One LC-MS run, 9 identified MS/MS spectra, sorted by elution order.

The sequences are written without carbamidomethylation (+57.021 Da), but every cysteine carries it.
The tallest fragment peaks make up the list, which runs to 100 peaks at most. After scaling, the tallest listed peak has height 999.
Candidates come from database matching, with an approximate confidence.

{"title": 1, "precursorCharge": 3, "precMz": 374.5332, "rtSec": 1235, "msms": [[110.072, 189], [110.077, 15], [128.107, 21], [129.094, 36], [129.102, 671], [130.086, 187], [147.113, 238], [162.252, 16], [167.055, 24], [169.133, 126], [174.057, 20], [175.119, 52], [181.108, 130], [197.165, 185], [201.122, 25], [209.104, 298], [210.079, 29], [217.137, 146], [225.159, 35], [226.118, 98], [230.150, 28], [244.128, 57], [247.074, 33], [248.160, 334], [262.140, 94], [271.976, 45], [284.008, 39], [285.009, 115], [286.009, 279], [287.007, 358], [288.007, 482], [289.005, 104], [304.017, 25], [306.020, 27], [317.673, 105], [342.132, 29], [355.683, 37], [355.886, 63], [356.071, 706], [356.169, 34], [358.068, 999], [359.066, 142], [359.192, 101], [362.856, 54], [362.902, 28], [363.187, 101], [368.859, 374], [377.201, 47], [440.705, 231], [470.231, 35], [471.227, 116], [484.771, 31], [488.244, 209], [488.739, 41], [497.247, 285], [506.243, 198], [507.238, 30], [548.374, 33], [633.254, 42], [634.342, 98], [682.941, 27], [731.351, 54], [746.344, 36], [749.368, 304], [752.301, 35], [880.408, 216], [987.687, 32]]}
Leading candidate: KIMDKEETK (99%)
Peak identities:
* 147.113 = y1
* 248.160 = y2
* 377.201 = y3
* 506.243 = y4
* 634.342 = y5
* 317.673 = y5(2+)
* 749.368 = y6
* 880.408 = y7
* 440.705 = y7(2+)
* 497.247 = y8(2+)
* 488.244 = b8(2+)
* 129.102 = y1-H2O
* 130.086 = y1-NH3
* 230.150 = y2-H2O
* 359.192 = y3-H2O
* 731.351 = y6-H2O
* 488.739 = y8-NH3(2+)
* 225.159 = b2-NH3
* 471.227 = b4-NH3
* 368.859 = precursor-NH3(3+)

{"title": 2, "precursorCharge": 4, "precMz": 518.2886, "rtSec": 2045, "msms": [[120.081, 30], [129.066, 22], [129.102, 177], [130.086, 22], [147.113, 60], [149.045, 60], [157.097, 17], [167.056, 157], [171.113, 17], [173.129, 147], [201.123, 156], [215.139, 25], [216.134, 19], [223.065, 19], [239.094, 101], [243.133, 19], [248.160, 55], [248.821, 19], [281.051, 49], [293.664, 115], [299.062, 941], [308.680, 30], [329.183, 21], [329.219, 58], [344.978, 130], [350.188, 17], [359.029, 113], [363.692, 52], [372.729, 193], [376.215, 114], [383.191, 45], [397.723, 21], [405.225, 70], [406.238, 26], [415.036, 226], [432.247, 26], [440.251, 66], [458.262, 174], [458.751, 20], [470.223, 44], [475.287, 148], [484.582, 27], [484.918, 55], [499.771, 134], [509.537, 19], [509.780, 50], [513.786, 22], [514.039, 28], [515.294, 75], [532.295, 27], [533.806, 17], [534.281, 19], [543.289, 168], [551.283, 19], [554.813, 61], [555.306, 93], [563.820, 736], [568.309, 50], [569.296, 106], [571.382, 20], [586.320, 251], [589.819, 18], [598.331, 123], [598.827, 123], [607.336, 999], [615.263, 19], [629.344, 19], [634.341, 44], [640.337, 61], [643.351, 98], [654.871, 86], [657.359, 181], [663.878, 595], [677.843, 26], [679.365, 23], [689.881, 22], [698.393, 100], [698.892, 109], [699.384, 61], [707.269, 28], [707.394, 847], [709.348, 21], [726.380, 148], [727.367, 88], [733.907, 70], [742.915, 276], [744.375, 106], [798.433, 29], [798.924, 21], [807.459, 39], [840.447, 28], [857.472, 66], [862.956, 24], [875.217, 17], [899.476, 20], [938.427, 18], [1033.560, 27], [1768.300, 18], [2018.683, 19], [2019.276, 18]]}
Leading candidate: KSLEQASLSPLGDRRPSTK (99%)
Peak identities:
* 147.113 = y1
* 248.160 = y2
* 432.247 = y4
* 372.729 = y6(2+)
* 248.821 = y6(3+)
* 458.751 = y8(2+)
* 515.294 = y9(2+)
* 563.820 = y10(2+)
* 376.215 = y10(3+)
* 607.336 = y11(2+)
* 405.225 = y11(3+)
* 663.878 = y12(2+)
* 707.394 = y13(2+)
* 742.915 = y14(2+)
* 216.134 = b2
* 329.219 = b3
* 458.262 = b4
* 586.320 = b5
* 293.664 = b5(2+)
* 657.359 = b6
* 329.183 = b6(2+)
* 857.472 = b8
* 129.102 = y1-H2O
* 130.086 = y1-NH3
* 899.476 = y8-NH3
* 554.813 = y10-H2O(2+)
* 555.306 = y10-NH3(2+)
* 598.331 = y11-H2O(2+)
* 598.827 = y11-NH3(2+)
* 654.871 = y12-H2O(2+)
* 698.393 = y13-H2O(2+)
* 733.907 = y14-H2O(2+)
* 798.433 = y15-NH3(2+)
* 862.956 = y16-NH3(2+)
* 440.251 = b4-H2O
* 568.309 = b5-H2O
* 569.296 = b5-NH3
* 640.337 = b6-NH3
* 726.380 = b7-H2O
* 727.367 = b7-NH3
* 363.692 = b7-H2O(2+)
* 840.447 = b8-NH3
* 513.786 = precursor-H2O(4+)
* 171.113 = int LG
* 173.129 = int SL-CO
* 201.123 = int SL
* 215.139 = int LE-CO
* 243.133 = int LE
* 383.191 = int PLGD
* 514.039 = precursor-H2O(4+) M+1
* 698.892 = y13-H2O(2+) M+1

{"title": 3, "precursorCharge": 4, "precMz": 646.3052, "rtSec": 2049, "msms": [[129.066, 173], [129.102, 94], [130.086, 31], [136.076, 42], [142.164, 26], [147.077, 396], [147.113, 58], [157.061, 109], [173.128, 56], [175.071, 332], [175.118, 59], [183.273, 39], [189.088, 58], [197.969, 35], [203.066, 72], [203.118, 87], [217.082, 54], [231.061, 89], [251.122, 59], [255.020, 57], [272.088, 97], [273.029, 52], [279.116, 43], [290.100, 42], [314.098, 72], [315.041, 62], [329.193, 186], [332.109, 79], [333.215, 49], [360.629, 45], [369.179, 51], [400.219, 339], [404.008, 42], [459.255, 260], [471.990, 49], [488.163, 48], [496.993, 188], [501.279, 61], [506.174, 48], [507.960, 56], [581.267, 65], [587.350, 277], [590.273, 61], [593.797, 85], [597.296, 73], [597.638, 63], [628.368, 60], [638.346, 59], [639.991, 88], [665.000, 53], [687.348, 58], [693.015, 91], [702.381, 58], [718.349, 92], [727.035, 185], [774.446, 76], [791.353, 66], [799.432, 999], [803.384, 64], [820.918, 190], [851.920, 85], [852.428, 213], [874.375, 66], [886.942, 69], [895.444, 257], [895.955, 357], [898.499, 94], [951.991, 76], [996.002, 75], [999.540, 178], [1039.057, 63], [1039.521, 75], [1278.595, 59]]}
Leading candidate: SSDDTSSLSSNHDHLTVPDKPAGSK (99%)
Peak identities:
* 147.113 = y1
* 459.255 = y5
* 587.350 = y6
* 702.381 = y7
* 799.432 = y8
* 400.219 = y8(2+)
* 898.499 = y9
* 999.540 = y10
* 851.920 = y16(2+)
* 895.444 = y17(2+)
* 597.296 = y17(3+)
* 951.991 = y18(2+)
* 693.015 = y20(3+)
* 803.384 = y23(3+)
* 175.071 = b2
* 290.100 = b3
* 506.174 = b5
* 129.102 = y1-H2O
* 130.086 = y1-NH3
* 886.942 = y17-NH3(2+)
* 157.061 = b2-H2O
* 272.088 = b3-H2O
* 488.163 = b5-H2O
* 147.077 = a2
* 129.066 = int AG
* 189.088 = int TS
* 203.066 = int SD
* 217.082 = int DT
* 231.061 = int DD
* 314.098 = int DDT-H2O
* 332.109 = int DDT

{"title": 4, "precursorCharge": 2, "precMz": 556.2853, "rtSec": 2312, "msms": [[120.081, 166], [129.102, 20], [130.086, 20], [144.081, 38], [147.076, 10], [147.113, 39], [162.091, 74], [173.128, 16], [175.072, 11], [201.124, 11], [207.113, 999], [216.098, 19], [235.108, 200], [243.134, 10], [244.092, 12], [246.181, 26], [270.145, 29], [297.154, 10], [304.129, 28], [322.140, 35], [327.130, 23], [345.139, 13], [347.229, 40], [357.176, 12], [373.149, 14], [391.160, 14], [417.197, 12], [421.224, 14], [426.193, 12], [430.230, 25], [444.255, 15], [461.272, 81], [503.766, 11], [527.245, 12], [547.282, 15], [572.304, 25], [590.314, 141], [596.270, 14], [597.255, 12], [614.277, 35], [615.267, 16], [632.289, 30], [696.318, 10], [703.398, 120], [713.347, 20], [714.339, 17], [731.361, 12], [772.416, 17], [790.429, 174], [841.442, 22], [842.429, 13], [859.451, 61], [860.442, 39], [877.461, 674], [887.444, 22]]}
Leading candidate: SFSSLENTVK (99%)
Peak identities:
* 147.113 = y1
* 246.181 = y2
* 347.229 = y3
* 461.272 = y4
* 590.314 = y5
* 703.398 = y6
* 790.429 = y7
* 877.461 = y8
* 235.108 = b2
* 322.140 = b3
* 129.102 = y1-H2O
* 130.086 = y1-NH3
* 572.304 = y5-H2O
* 772.416 = y7-H2O
* 859.451 = y8-H2O
* 860.442 = y8-NH3
* 430.230 = y8-H2O(2+)
* 503.766 = y9-H2O(2+)
* 304.129 = b3-H2O
* 391.160 = b4-H2O
* 207.113 = a2
* 547.282 = precursor-H2O(2+)
* 147.076 = int SS-CO
* 173.128 = int SL-CO
* 175.072 = int SS
* 201.124 = int SL
* 216.098 = int NT
* 243.134 = int LE
* 244.092 = int EN
* 327.130 = int ENT-H2O
* 345.139 = int ENT
* 357.176 = int LEN
* 417.197 = int SSLE
* 120.081 = F immonium

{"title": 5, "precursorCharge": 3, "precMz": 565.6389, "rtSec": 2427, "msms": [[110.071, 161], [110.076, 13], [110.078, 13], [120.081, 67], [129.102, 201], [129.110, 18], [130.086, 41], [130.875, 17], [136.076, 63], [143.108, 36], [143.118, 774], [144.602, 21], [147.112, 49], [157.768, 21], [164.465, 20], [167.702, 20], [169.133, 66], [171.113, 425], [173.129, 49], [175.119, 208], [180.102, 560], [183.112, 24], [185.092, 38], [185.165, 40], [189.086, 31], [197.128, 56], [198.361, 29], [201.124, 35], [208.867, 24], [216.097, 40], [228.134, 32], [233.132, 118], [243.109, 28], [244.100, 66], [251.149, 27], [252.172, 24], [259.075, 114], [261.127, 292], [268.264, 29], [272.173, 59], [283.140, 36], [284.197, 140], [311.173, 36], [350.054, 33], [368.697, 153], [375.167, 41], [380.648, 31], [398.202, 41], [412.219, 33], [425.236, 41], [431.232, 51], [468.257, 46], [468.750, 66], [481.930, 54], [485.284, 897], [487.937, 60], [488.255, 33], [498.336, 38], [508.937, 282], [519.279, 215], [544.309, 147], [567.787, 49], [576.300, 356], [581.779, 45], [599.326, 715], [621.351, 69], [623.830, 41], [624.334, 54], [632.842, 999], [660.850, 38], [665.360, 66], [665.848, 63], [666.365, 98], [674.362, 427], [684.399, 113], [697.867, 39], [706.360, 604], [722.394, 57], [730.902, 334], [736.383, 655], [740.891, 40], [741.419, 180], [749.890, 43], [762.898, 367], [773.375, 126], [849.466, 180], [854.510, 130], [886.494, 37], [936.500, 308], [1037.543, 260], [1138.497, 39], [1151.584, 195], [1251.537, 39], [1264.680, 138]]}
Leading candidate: AVIM[Oxidation]LNTSLHNPNVR (99%)
Peak identities:
* 175.119 = y1
* 485.284 = y4
* 599.326 = y5
* 736.383 = y6
* 368.697 = y6(2+)
* 849.466 = y7
* 425.236 = y7(2+)
* 936.500 = y8
* 468.750 = y8(2+)
* 1037.543 = y9
* 519.279 = y9(2+)
* 1151.584 = y10
* 576.300 = y10(2+)
* 1264.680 = y11
* 632.842 = y11(2+)
* 706.360 = y12(2+)
* 762.898 = y13(2+)
* 508.937 = y13(3+)
* 171.113 = b2
* 284.197 = b3
* 431.232 = b4
* 544.309 = b5
* 468.257 = y4-NH3
* 567.787 = y10-NH3(2+)
* 623.830 = y11-H2O(2+)
* 624.334 = y11-NH3(2+)
* 674.362 = y12-CH4SO(2+)
* 730.902 = y13-CH4SO(2+)
* 143.118 = a2
* 173.129 = int SL-CO
* 183.112 = int SL-H2O
* 189.086 = int TS
* 201.124 = int SL
* 216.097 = int NT
* 228.134 = int LN
* 233.132 = int IM[Oxidation]-CO
* 251.149 = int LH
* 261.127 = int IM[Oxidation]
* 311.173 = int PNV
* 375.167 = int M[Oxidation]LN
* 488.255 = int IM[Oxidation]LN
* 110.071 = H immonium

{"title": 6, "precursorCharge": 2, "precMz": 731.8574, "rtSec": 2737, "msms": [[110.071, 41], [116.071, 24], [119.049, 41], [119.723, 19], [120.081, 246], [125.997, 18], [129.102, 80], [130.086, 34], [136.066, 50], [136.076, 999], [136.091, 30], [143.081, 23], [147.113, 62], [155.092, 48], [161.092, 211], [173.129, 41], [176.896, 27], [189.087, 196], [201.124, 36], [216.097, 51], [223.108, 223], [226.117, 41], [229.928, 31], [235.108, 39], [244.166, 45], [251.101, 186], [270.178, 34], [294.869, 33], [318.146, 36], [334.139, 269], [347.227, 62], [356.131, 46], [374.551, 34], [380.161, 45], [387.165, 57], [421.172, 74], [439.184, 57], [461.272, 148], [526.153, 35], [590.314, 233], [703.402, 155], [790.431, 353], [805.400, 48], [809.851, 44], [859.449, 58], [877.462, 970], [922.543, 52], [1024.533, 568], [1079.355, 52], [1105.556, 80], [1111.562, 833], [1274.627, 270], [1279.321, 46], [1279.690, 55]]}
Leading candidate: TSYSFSSLENTVK (99%)
Peak identities:
* 147.113 = y1
* 347.227 = y3
* 461.272 = y4
* 590.314 = y5
* 703.402 = y6
* 790.431 = y7
* 877.462 = y8
* 1024.533 = y9
* 1111.562 = y10
* 1274.627 = y11
* 189.087 = b2
* 439.184 = b4
* 129.102 = y1-H2O
* 130.086 = y1-NH3
* 859.449 = y8-H2O
* 334.139 = b3-H2O
* 421.172 = b4-H2O
* 161.092 = a2
* 173.129 = int SL-CO
* 201.124 = int SL
* 216.097 = int NT
* 223.108 = int SY-CO
* 235.108 = int SF
* 251.101 = int SY
* 120.081 = F immonium
* 136.076 = Y immonium

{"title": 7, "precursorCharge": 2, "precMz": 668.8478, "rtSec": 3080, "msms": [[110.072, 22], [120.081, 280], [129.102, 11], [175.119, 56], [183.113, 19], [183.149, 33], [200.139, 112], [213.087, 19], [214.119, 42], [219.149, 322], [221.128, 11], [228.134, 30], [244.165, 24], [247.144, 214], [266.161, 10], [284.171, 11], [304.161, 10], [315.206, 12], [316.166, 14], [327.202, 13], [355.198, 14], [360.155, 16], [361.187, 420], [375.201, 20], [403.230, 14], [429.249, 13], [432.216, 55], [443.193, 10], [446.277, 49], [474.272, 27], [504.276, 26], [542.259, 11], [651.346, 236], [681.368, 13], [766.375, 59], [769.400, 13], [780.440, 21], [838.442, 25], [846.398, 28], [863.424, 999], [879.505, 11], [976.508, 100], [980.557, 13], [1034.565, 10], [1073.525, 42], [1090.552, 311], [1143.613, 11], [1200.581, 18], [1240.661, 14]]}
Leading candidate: FVNLPDFTVER (99%)
Peak identities:
* 175.119 = y1
* 304.161 = y2
* 403.230 = y3
* 504.276 = y4
* 651.346 = y5
* 766.375 = y6
* 863.424 = y7
* 432.216 = y7(2+)
* 976.508 = y8
* 1090.552 = y9
* 247.144 = b2
* 361.187 = b3
* 474.272 = b4
* 846.398 = y7-NH3
* 1073.525 = y9-NH3
* 219.149 = a2
* 446.277 = a4
* 200.139 = int NL-CO
* 213.087 = int PD
* 214.119 = int VN
* 228.134 = int NL
* 327.202 = int VNL
* 360.155 = int PDF
* 120.081 = F immonium

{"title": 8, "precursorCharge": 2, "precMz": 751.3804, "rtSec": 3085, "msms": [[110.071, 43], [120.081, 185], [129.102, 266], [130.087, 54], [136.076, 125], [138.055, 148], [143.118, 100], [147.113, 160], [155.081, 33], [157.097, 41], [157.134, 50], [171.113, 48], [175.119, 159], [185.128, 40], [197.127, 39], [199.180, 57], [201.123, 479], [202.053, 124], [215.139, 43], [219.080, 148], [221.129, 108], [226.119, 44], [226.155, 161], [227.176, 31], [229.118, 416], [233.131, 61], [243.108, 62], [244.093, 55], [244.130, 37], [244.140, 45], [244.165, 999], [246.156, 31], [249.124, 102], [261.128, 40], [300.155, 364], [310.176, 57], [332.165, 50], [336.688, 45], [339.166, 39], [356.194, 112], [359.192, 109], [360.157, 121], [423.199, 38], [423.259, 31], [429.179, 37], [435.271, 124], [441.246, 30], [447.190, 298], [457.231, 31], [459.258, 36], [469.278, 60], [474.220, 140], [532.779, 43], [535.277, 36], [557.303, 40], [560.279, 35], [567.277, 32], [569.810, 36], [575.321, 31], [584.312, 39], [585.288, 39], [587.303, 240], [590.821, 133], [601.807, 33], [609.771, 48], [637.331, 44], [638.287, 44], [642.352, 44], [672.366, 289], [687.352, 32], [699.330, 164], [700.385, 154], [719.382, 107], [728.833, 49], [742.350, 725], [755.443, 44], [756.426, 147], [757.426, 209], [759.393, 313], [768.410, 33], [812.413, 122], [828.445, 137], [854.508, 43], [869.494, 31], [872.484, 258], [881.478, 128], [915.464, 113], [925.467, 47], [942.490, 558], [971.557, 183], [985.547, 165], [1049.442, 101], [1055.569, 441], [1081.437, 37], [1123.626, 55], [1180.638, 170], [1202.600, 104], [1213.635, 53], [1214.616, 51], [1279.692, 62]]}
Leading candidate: DLAM[Oxidation]INQLLDDPK (99%)
Peak identities:
* 147.113 = y1
* 244.165 = y2
* 359.192 = y3
* 474.220 = y4
* 587.303 = y5
* 700.385 = y6
* 828.445 = y7
* 942.490 = y8
* 1055.569 = y9
* 1202.600 = y10
* 601.807 = y10(2+)
* 637.331 = y11(2+)
* 229.118 = b2
* 300.155 = b3
* 447.190 = b4
* 560.279 = b5
* 915.464 = b8
* 129.102 = y1-H2O
* 130.087 = y1-NH3
* 226.155 = y2-H2O
* 925.467 = y8-NH3
* 569.810 = y10-CH4SO(2+)
* 429.179 = b4-H2O
* 201.123 = a2
* 719.382 = precursor-CH4SO(2+)
* 157.134 = int LA-CO
* 185.128 = int LA
* 199.180 = int LL-CO
* 219.080 = int AM[Oxidation]
* 227.176 = int LL
* 233.131 = int M[Oxidation]I-CO
* 243.108 = int NQ
* 261.128 = int M[Oxidation]I
* 332.165 = int LAM[Oxidation]
* 356.194 = int INQ
* 457.231 = int LLDD
* 469.278 = int INQL

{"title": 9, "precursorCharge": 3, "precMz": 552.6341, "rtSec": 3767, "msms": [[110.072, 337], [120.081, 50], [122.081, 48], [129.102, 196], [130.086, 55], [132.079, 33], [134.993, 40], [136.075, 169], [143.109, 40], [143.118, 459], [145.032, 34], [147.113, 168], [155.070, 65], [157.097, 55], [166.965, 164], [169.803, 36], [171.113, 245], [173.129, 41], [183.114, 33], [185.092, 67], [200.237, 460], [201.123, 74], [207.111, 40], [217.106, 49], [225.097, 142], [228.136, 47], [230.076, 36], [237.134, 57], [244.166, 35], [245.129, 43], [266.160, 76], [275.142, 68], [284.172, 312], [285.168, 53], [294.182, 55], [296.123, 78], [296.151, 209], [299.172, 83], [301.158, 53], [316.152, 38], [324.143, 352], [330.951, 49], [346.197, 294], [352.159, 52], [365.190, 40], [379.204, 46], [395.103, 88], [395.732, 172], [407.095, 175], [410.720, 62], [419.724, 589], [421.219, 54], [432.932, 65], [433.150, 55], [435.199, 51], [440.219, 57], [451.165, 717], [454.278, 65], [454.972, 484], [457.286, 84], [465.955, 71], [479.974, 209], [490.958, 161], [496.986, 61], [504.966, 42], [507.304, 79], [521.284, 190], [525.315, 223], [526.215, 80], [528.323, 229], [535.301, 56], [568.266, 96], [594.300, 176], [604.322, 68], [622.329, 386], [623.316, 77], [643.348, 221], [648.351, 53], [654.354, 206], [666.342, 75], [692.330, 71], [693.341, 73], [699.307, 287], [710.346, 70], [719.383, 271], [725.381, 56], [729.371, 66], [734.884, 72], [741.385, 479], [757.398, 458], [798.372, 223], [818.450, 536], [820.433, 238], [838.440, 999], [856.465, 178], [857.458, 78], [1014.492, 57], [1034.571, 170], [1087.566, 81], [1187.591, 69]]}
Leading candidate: AVQVHSPVPSEAGIHK (99%)
Peak identities:
* 147.113 = y1
* 284.172 = y2
* 454.278 = y4
* 525.315 = y5
* 654.354 = y6
* 741.385 = y7
* 838.440 = y8
* 419.724 = y8(2+)
* 1034.571 = y10
* 171.113 = b2
* 299.172 = b3
* 535.301 = b5
* 622.329 = b6
* 719.383 = b7
* 818.450 = b8
* 129.102 = y1-H2O
* 130.086 = y1-NH3
* 266.160 = y2-H2O
* 820.433 = y8-H2O
* 410.720 = y8-H2O(2+)
* 734.884 = y14-NH3(2+)
* 604.322 = b6-H2O
* 143.118 = a2
* 507.304 = a5
* 157.097 = int SP-CO
* 185.092 = int SP
* 225.097 = int HS
* 228.136 = int VQ
* 237.134 = int VH
* 294.182 = int PVP
* 365.190 = int QVH
* 421.219 = int VHSP
* 110.072 = H immonium

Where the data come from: Source species: Homo sapiens. For these spectra the fragmentation method was HCD.